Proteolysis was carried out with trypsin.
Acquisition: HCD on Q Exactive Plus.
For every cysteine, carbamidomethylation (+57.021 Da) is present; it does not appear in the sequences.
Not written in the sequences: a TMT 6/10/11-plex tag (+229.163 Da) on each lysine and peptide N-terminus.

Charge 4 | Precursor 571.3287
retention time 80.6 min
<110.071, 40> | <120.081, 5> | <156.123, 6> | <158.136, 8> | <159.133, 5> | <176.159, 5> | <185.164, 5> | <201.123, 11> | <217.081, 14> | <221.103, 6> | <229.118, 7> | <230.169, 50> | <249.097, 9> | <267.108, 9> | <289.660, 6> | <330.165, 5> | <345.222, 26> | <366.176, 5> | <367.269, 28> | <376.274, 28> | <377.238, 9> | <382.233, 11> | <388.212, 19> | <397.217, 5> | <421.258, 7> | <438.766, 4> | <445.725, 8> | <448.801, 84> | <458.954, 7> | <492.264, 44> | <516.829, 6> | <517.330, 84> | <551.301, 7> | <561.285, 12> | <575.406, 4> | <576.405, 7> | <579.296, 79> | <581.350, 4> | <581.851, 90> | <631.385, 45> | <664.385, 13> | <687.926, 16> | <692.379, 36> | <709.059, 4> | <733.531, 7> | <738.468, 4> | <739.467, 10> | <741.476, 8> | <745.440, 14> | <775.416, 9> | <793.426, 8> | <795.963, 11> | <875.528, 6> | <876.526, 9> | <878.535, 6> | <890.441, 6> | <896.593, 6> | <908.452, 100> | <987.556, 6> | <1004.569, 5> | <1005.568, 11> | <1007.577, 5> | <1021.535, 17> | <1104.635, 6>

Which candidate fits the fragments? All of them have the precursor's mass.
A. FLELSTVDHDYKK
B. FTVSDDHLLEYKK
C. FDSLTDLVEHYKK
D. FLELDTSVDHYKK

C. Counting the matched b and y ions gives 6 for A, 7 for B, 21 for C and 8 for D.

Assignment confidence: very high
Fragment annotation:
y1	376.274
y2	733.531
y2^2	367.269
y3	896.593
y3^2	448.801
y4^2	517.330
y4^3	345.222
y5^2	581.851
y6^2	631.385
y6^3	421.258
y7^2	687.926
y7^3	458.954
y8^2	745.440
y9^2	795.963
b1	377.238
b2	492.264
b3	579.296
b4	692.379
b5	793.426
b6	908.452
b7	1021.535
b3-18	561.285
b5-18	775.416
b6-18	890.441
a3	551.301
a4	664.385
int SL	201.123
int TD	217.081
int DL	229.118
int EH-18	249.097
int EH	267.108
int LTD	330.165
int VEH	366.176
immonium H	110.071
immonium F	120.081
cleaved tag	230.169